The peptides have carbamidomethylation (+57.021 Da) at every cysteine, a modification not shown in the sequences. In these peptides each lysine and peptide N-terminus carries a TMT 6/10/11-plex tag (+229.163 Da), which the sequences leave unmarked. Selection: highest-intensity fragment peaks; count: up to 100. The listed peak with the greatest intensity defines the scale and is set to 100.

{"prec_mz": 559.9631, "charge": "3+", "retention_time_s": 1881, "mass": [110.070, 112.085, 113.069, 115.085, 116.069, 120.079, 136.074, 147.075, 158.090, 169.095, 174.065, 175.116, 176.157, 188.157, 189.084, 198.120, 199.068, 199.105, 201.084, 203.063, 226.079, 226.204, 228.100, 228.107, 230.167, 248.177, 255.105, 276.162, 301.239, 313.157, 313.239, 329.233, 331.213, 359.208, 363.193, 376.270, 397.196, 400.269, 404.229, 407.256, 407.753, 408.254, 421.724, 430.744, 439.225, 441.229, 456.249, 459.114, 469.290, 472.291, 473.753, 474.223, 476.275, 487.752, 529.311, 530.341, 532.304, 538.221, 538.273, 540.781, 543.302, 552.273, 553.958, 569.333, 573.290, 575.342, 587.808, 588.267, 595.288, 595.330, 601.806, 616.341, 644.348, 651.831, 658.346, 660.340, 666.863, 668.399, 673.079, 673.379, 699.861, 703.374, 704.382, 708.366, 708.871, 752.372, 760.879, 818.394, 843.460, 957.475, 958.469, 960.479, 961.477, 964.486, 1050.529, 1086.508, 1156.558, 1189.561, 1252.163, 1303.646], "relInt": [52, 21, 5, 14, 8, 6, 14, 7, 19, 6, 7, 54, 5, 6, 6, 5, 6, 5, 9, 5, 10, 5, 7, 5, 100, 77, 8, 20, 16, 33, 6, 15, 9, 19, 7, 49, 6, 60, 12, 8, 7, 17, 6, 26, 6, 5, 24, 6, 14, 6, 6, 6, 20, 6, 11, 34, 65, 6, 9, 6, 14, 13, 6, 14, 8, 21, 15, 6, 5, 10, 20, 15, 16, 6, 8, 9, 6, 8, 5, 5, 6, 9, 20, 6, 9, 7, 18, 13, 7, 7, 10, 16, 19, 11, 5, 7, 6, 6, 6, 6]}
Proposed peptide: EIGSSDREVLTSR (confidence 99%)
Formula: C66[13C]4H121N20[15N]O26 | Calculated monoisotopic mass: 1676.8896 Da | Precursor error: -13.2 ppm | Intensity explained: 34% | Backbone bonds with an ion: 12 of 12 | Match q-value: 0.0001 | Protein match: Polyribonucleotide nucleotidyltransferase 1, mitochondrial (Pnpt1, Q8K1R3) | Location: 120-132 | Species: Mus musculus | Observed mass: 1676.867 Da | Stretches of unproven order: none
Explained peaks: 230.17 -> cleaved tag, 175.12 -> y1, 430.74 -> y7 2+, 575.34 -> y5, 112.09 -> R-NH3 immonium, 704.38 -> y6, 601.81 -> b9 2+, 476.28 -> y4, 359.21 -> b1, 158.09 -> y1-NH3, 616.34 -> b4, 552.27 -> b8 2+, 818.39 -> b6, 529.31 -> b3, 331.21 -> a1, 660.34 -> y12 2+, 703.37 -> b5, 708.87 -> b11 2+, 658.35 -> b10 2+, 1086.51 -> b8-NH3, 363.19 -> y3, 957.48 -> b7-NH3, 843.46 -> y7-NH3, 487.75 -> b7 2+, 1189.56 -> y11-NH3, 472.29 -> b2, 699.86 -> b11-H2O 2+, 553.96 -> prec-H2O 3+, 651.83 -> y12-NH3 2+, 595.29 -> y11-NH3 2+

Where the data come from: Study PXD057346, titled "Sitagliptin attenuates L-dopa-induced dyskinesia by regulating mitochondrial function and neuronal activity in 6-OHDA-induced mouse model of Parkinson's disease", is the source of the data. The sample analysed here came from Mus musculus. Experimental condition: run type: fraction series; material: striatum; mixed conditions: vehicle + L-dopa and sitagliptin + L-dopa; fraction: fraction 01. The sample was digested using trypsin. The measurements used Orbitrap Exploris 240 as the mass spectrometer and HCD for fragmentation.